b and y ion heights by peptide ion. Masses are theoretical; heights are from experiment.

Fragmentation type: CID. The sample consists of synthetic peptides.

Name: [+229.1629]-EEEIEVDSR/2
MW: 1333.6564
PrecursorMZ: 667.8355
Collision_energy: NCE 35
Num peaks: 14
262.1510 100 y2
359.2128 7 b1
377.1779 2 y3
476.2463 15 y4
488.2554 7 b2
617.2980 11 b3
718.3730 7 y6
730.3821 6 b4
847.4156 4 y7
859.4246 17 b5
958.4930 6 b6
976.4582 4 y8
1073.5200 46 b7
1160.5520 4 b8

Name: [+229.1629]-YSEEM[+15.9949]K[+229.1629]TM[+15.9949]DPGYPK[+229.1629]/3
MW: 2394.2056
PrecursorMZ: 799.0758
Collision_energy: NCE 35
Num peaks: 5
473.3285 31 y2
738.3508 12 b4
745.8672 6 b8^2+
790.4661 100 y5
961.9495 12 b12^2+

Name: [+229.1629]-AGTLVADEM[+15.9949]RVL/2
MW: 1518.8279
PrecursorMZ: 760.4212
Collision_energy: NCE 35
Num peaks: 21
301.2073 5 b1
358.2288 3 b2
387.2714 2 y3
459.2765 8 b3
531.2866 1 y9^2+
534.3068 17 y4
572.3605 16 b4
645.3397 28 b10^2+
663.3494 64 y5
671.4290 28 b5
694.8739 33 b11^2+
742.4661 25 b6
778.3763 3 y6
849.4135 8 y7
857.4930 100 b7
948.4819 6 y8
986.5356 40 b8
1061.5659 5 y9
1133.5710 2 b9
1162.6136 2 y10
1219.6351 5 y11

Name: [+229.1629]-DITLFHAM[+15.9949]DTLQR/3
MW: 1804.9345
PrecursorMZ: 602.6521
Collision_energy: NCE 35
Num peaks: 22
345.1971 4 b1
416.2616 4 y3
458.2812 4 b2
478.7738 65 b6^2+
494.2375 46 y8^2+
514.2924 42 b7^2+
517.3093 42 y4
559.3289 15 b3
567.7717 12 y9^2+
587.8101 35 b8^2+
632.3362 19 y5
645.3235 46 b9^2+
672.4130 42 b4
674.8375 4 y11^2+
695.8474 12 b10^2+
731.3796 8 y12^2+
752.3894 8 b11^2+
779.3716 35 y6
819.4814 100 b5
850.4088 54 y7
956.5403 4 b6
987.4677 8 y8

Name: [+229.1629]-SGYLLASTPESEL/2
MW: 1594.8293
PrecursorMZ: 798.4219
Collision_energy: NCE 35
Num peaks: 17
317.2022 1 b1
348.1765 3 y3
537.2870 5 b3
574.2719 79 y5
650.3711 20 b4
675.3196 53 y6
762.3516 60 y7
763.4551 65 b5
833.3887 33 y8
834.4922 70 b6
921.5243 63 b7
946.4728 12 y9
1022.5720 100 b8
1059.5569 5 y10
1119.6248 1 b9
1248.6674 5 b10
1335.6993 2 b11

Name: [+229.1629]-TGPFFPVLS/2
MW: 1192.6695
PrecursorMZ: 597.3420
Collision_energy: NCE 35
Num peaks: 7
219.1339 9 y2
415.2551 70 y4
485.2921 4 b3
562.3235 11 y5
632.3605 9 b4
779.4290 100 b5
975.5501 50 b7

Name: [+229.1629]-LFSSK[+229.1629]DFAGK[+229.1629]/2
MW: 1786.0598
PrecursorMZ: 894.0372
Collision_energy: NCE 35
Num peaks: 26
343.2543 21 b1
376.2757 14 y1
433.2972 20 y2
490.3227 35 b2
504.3343 11 y3
562.3474 3 y6^2+
568.8394 30 b6^2+
577.3547 10 b3
605.8635 6 y7^2+
642.3737 4 b7^2+
649.3795 10 y8^2+
651.4027 100 y4
664.3867 7 b4
677.8922 6 b8^2+
706.4030 8 b9^2+
722.9136 37 y9^2+
766.4297 17 y5
1021.6447 10 b5
1123.6876 8 y6
1136.6716 99 b6
1210.7196 12 y7
1283.7400 10 b7
1297.7516 18 y8
1354.7771 12 b8
1411.7986 8 b9
1444.8201 17 y9

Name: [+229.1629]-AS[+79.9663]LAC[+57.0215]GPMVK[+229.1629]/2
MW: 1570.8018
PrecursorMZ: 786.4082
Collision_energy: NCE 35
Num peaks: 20
301.2073 19 b1
376.2757 100 y1
468.2057 19 b2
475.3441 24 y2
552.8090 3 y8^2+
581.2897 14 b3
606.3846 4 y3
636.3082 4 y9^2+
652.3268 52 b4
703.4374 46 y4
760.4589 82 y5
812.3575 24 b5
869.3790 24 b6
920.4895 77 y6
966.4318 2 b7
991.5266 99 y7
1097.4722 5 b8
1104.6107 72 y8
1196.5406 49 b9
1271.6090 4 y9

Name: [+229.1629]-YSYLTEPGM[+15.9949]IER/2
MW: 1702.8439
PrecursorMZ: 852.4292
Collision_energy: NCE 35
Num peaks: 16
393.2336 12 b1
417.2456 1 y3
480.2656 9 b2
643.3289 13 b3
718.3552 56 y6
756.4130 21 b4
857.4606 9 b5
948.4455 10 y8
986.5032 100 b6
1061.5295 8 y9
1083.5560 2 b7
1140.5775 1 b8
1224.5929 7 y10
1287.6129 2 b9
1311.6249 9 y11
1529.7395 8 b11

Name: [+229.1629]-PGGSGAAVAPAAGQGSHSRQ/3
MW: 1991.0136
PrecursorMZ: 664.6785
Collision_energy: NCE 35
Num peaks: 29
303.1775 2 y2
390.2096 9 y3
400.1939 2 y7^2+
428.7047 4 y8^2+
464.2232 7 y9^2+
499.7418 2 y10^2+
527.2685 6 y4
528.2979 2 b4
548.2681 100 y11^2+
583.7867 29 y12^2+
585.3194 10 b5
614.3005 5 y5
633.3209 7 y13^2+
656.3565 14 b6
671.3220 14 y6
727.3936 69 b7
799.3806 7 y7
801.9129 7 b17^2+
826.4620 40 b8
845.4290 5 b18^2+
856.4020 35 y8
897.4991 83 b9
927.4391 13 y9
998.4763 7 y10
1065.5890 3 b11
1095.5291 60 y11
1136.6261 3 b12
1166.5662 8 y12
1193.6476 1 b13

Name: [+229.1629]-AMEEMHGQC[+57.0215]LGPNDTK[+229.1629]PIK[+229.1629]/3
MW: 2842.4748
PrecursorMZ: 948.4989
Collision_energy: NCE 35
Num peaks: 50
301.2073 5 b1
376.2757 22 y1
432.2478 8 b2
472.3389 5 y4^2+
479.7198 4 b6^2+
489.3598 3 y2
508.2306 7 b7^2+
522.8627 100 y5^2+
561.2904 17 b3
572.2598 16 b8^2+
580.3762 8 y6^2+
586.4125 65 y3
637.3976 1 y7^2+
652.2752 14 b9^2+
685.9240 34 y8^2+
690.3330 42 b4
708.8172 9 b10^2+
714.4348 42 y9^2+
737.3279 13 b11^2+
770.9768 17 y10^2+
785.8543 6 b12^2+
821.3735 40 b5
842.8758 16 b13^2+
850.9921 21 y11^2+
900.3893 17 b14^2+
915.0214 9 y12^2+
958.4324 19 b6
1012.0616 26 y14^2+
1015.4539 11 b7
1044.7181 29 y5
1077.5818 21 y15^2+
1129.5420 47 b16^2+
1142.1031 17 y16^2+
1143.5125 19 b8
1159.7451 7 y6
1178.0685 2 b17^2+
1206.6244 6 y17^2+
1234.6105 19 b18^2+
1272.1447 6 y18^2+
1273.7880 4 y7
1303.5431 6 b9
1370.8408 13 y8
1416.6272 11 b10
1427.8622 19 y9
1473.6486 11 b11
1540.9463 4 y10
1684.7443 2 b13
1700.9769 2 y11
1799.7712 25 b14
1900.8190 1 b15